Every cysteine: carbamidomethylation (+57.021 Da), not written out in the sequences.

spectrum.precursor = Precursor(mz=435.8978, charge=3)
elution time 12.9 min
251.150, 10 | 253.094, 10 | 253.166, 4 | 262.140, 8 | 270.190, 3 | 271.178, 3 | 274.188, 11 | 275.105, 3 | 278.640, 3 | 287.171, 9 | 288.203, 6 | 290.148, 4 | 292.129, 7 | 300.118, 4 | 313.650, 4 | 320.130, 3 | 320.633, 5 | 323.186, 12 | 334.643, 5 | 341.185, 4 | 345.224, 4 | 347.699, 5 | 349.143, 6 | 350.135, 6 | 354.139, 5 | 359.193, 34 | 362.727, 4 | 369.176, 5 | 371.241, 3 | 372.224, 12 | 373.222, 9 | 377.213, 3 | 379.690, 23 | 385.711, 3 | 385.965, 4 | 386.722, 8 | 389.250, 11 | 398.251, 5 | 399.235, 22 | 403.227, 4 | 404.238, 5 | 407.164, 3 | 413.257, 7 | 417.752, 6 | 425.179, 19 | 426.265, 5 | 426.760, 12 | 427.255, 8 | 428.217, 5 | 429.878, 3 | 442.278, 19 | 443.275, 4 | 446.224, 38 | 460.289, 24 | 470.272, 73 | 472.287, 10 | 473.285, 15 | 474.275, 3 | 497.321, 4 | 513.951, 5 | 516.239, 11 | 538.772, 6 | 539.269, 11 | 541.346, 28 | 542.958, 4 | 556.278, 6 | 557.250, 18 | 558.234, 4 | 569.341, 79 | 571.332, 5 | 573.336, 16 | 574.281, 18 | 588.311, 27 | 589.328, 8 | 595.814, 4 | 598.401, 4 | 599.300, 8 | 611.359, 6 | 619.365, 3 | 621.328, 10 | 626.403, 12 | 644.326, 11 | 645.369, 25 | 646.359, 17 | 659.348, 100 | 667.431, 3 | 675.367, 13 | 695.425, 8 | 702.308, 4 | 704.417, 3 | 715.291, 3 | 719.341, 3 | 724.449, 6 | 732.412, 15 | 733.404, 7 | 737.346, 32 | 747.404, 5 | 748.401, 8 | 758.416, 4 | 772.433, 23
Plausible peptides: {"RIEAVYQSPDK": 0.99}
PTMs: none
Molecular formula: C57H92N16O19
Error: -0.7 ppm
Intensity explained: 34%
Species: Myxococcus xanthus
Precursor neutral mass: 1304.672 Da
Stretches of unproven order: R1-I2, D10-K11
Fragment annotation: b2-17 (253.166), y2 (262.140), b2 (270.190), y5-18^2+ (278.640), int(SPD) (300.118), y3-18 (341.185), y3 (359.193), y6^2+ (369.176), a3 (371.241), b3 (399.235), y4-18 (428.217), a4 (442.278), y4 (446.224), b4 (470.272), a5 (541.346), y5-18 (556.278), b5 (569.341), y5 (574.281), y6-18 (719.341), y6 (737.346)
Further peaks fit a co-eluting peptide: HDTAMTGEATLR [z=3] - b2 (253.094), y2 (288.203), b3 (354.139), y3 (389.250), b4 (425.179), y4 (460.289), y5 (589.328), y7 (747.404)

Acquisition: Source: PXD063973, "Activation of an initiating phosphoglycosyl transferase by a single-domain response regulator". The biological source of the sample is Myxococcus xanthus DK 1622. Sample details: strain: DK1622 background; material: cells. Proteolysis: trypsin. Instrument and fragmentation method: Orbitrap Exploris 480, HCD.